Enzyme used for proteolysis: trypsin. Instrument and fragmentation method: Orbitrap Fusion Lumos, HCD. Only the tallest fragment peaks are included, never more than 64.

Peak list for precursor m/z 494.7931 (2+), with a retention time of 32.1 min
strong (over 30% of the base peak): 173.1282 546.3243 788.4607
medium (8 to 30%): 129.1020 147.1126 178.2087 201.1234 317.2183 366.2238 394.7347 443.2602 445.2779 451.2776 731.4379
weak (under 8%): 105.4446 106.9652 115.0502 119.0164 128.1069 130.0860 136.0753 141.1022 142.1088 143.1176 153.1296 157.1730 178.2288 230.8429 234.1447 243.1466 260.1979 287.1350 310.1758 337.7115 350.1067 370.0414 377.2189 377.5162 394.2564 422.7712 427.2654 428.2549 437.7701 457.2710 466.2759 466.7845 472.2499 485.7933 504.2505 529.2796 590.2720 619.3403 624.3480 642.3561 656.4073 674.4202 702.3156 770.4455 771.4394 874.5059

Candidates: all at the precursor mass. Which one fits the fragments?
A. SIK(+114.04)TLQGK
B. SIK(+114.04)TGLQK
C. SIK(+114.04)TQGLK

Option C.

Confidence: high
Ions assigned: y1-18 129.1020, y1-17 130.0860, y1 147.1126, a2 173.1282, b2 201.1234, y2 260.1979, int TQG 287.1350, y3 317.2183, y6^2+ 394.7347, y4-18 427.2654, y4-17 428.2549, b3 443.2602, y4 445.2779, y7^2+ 451.2776, int K(+114.04)TQ 472.2499, precursor-18^2+ 485.7933, y5 546.3243, y6-18 770.4455, y6-17 771.4394, y6 788.4607